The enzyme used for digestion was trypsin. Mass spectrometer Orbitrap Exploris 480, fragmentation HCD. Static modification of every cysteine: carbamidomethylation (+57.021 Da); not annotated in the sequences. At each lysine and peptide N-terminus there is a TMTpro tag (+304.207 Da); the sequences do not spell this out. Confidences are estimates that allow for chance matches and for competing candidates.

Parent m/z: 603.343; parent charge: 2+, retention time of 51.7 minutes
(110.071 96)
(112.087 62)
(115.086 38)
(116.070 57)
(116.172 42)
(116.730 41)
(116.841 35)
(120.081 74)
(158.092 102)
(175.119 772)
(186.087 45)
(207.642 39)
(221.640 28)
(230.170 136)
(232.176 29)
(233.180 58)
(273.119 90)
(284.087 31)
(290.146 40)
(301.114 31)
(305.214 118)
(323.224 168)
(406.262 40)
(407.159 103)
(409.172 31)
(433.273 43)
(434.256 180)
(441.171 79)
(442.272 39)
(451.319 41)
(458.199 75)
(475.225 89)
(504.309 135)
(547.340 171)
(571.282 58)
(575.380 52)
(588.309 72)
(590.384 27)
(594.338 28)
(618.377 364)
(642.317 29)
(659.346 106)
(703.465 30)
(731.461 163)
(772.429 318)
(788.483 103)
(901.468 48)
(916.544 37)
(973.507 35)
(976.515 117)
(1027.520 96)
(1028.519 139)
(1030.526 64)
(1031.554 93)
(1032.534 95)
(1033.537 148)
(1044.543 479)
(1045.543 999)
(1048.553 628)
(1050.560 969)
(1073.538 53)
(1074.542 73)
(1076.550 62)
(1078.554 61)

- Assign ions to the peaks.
  y1+ +R = 175.119, y2+ +D = 290.146, y4+ +GQ = 475.225, y5+ +L = 588.309, y6+ +A = 659.346, y7+ +L = 772.429, b1+ +E = 434.256, b2+ +L = 547.340, b3+ +A = 618.377, b4+ +L = 731.461, b5+ +G = 788.483, b6+ +Q = 916.544, y1-NH3+ = 158.092, y2-NH3+ = 273.119, y4-NH3+ = 458.199, y5-NH3+ = 571.282, y6-NH3+ = 642.317, a1+ = 406.262, a3+ = 590.384, a4+ = 703.465, precursor-H2O++ = 594.338, int. GQD = 301.114, imm. R-NH3 = 112.087, intact tag = 305.214

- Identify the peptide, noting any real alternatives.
  ELALGQDR
Probability: 99%

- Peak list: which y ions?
  y1, y2, y4, y5, y6 and y7.

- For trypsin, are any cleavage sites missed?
  None.